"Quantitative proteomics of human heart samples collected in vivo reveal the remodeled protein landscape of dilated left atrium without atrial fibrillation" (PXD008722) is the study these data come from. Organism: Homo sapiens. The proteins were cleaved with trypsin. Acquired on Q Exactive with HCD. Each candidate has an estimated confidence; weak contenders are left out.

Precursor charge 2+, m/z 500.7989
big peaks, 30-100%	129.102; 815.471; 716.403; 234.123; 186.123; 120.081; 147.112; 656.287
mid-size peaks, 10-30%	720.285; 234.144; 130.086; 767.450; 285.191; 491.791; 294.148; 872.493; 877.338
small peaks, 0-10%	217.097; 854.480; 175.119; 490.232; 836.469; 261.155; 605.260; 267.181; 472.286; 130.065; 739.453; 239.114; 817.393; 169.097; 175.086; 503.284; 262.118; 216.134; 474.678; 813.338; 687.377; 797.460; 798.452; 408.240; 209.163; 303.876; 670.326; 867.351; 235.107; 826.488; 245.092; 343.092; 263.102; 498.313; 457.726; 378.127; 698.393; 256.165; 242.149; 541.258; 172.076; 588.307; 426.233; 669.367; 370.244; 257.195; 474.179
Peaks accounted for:
* 147.11 = y1+
* 234.14 = y2+
* 503.28 = y5+
* 716.40 = y7+
* 815.47 = y8+
* 408.24 = y8++
* 472.29 = y9++
* 186.12 = b2+
* 285.19 = b3+
* 498.31 = b5+
* 767.45 = b8+
* 854.48 = b9+
* 129.10 = y1-H2O+
* 130.09 = y1-NH3+
* 216.13 = y2-H2O+
* 698.39 = y7-H2O+
* 797.46 = y8-H2O+
* 798.45 = y8-NH3+
* 169.10 = b2-NH3+
* 267.18 = b3-H2O+
* 836.47 = b9-H2O+
* 257.20 = a3+
* 739.45 = a8+
* 826.49 = a9+
* 491.79 = parent-H2O++
Suggested sequence: GKVGRPTASK
Estimated probability: 0.99
Theoretical neutral mass: 999.5825 Da
Intensity explained: 59%
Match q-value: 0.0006
From protein: Nuclear ubiquitous casein and cyclin-dependent kinase substrate 1 (NUCKS1, Q9H1E3)
Protein positions: 187-196
Measured neutral mass: 999.583 Da
Residues the ladder does not order: G4-R5, P6-A8